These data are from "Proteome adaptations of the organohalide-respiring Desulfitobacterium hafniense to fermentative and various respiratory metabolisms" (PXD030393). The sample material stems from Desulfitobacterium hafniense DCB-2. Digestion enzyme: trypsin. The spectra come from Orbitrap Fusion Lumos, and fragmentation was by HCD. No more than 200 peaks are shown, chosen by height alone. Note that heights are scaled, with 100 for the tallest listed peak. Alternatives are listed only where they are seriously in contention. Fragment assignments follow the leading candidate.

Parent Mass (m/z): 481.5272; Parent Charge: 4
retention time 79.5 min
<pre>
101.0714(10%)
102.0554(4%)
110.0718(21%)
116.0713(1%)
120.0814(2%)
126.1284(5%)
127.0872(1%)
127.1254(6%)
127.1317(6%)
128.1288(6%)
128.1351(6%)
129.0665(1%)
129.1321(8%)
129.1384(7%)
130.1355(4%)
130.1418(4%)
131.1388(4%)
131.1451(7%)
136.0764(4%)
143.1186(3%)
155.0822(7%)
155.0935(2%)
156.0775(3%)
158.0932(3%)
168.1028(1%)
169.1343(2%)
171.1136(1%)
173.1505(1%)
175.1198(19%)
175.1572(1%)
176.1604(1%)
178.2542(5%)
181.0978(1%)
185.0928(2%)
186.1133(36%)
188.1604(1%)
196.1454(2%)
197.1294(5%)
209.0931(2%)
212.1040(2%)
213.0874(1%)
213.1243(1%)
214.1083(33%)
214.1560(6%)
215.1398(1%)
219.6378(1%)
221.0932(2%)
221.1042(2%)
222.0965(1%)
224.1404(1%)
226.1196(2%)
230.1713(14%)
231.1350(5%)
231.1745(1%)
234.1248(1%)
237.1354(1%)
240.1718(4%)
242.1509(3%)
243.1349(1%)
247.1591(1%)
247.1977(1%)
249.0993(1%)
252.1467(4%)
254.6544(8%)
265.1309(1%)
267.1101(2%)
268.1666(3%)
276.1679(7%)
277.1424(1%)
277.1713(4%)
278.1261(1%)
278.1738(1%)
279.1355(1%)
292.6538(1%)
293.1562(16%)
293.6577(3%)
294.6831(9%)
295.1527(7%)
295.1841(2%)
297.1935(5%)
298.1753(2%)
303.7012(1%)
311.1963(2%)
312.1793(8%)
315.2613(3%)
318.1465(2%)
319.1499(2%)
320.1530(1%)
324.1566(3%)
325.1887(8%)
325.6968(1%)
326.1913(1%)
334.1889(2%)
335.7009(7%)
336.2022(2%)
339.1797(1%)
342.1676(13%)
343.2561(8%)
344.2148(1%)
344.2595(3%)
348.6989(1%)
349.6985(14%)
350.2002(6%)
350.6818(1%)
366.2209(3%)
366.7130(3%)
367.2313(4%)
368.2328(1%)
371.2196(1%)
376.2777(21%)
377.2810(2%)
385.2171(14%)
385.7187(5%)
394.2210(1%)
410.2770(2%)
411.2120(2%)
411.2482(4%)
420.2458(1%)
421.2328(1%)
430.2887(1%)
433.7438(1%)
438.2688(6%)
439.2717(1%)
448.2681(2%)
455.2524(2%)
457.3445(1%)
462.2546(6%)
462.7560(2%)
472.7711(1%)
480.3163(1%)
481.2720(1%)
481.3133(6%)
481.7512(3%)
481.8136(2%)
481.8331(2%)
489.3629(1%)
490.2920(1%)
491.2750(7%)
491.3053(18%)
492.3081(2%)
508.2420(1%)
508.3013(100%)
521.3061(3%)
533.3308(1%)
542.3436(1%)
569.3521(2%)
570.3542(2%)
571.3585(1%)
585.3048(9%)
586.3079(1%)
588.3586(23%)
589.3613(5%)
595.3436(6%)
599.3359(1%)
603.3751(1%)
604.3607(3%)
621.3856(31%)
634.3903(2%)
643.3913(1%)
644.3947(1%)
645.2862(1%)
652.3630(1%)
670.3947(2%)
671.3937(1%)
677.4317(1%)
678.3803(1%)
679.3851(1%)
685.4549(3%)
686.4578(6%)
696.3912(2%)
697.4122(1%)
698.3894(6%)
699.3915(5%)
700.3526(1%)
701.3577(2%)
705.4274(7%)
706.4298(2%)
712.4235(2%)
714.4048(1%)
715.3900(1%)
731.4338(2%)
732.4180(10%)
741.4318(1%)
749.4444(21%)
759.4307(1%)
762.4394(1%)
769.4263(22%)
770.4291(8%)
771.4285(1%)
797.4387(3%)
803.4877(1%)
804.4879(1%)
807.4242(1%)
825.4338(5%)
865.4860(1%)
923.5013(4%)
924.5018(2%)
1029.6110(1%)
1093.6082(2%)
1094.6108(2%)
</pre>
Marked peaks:
| m/z | ion |
|---|---|
| 376.2777 | y1 |
| 491.3053 | y2 |
| 588.3586 | y3 |
| 294.6831 | y3^2 |
| 367.2313 | b1 |
| 438.2688 | b2 |
| 219.6378 | b2^2 |
| 585.3048 | b3 |
| 293.1562 | b3^2 |
| 698.3894 | b4 |
| 349.6985 | b4^2 |
| 769.4263 | b5 |
| 385.2171 | b5^2 |
| 433.7438 | b6^2 |
| 923.5013 | b7 |
| 462.2546 | b7^2 |
| 1093.6082 | b9 |
| 699.3915 | y4-H2O |
| 521.3061 | b3-CH4SO |
| 634.3903 | b4-CH4SO |
| 705.4274 | b5-CH4SO |
| 1029.6110 | b9-CH4SO |
| 410.2770 | a2 |
| 670.3947 | a4 |
| 741.4318 | a5 |
| 226.1196 | internal-APG |
| 268.1666 | internal-PGL |
| 325.1887 | internal-PGLG |
| 102.0554 | immonium E |
| 110.0718 | immonium H |
| 230.1713 | intact tag |
| 126.1284 | reporter |
| 127.1254 | reporter |
| 127.1317 | reporter |
| 128.1288 | reporter |
| 128.1351 | reporter |
| 129.1321 | reporter |
| 129.1384 | reporter |
| 130.1355 | reporter |
| 130.1418 | reporter |
| 131.1388 | reporter |
| 131.1451 | reporter |
| 231.1745 | intact tag M+1 |
| 293.6577 | b3^2 M+1 |
| 295.1841 | y3^2 M+1 |
| 326.1913 | internal-PGLG M+1 |
| 350.2002 | b4^2 M+1 |
| 368.2328 | b1 M+1 |
| 377.2810 | y1 M+1 |
| 385.7187 | b5^2 M+1 |
| 439.2717 | b2 M+1 |
| 462.7560 | b7^2 M+1 |
| 492.3081 | y2 M+1 |
| 586.3079 | b3 M+1 |
| 589.3613 | y3 M+1 |
| 671.3937 | a4 M+1 |
| 706.4298 | b5-CH4SO M+1 |
| 770.4291 | b5 M+1 |
| 771.4285 | b5 M+2 |
| 924.5018 | b7 M+1 |
| 1094.6108 | b9 M+1 |
Matches:
  (tmt)-HAM(ox)IAPGLGLEPDK(tmt) (0.99)
Mods: a TMT 6/10/11-plex tag on the N-terminus, oxidation on M3 and a TMT 6/10/11-plex tag on K14
Calculated mass: 1922.0701 Da
Precursor error: +5.0 ppm
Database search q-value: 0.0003
Protein match: Aldehyde oxidase and xanthine dehydrogenase molybdopterin binding (Dhaf_3146, B8G1B6)
Location: 397-410
Observed mass: 1922.080 Da
Peptide ends: one end was not made by the enzyme
Residues the ladder does not order: L8-G9, L10-E11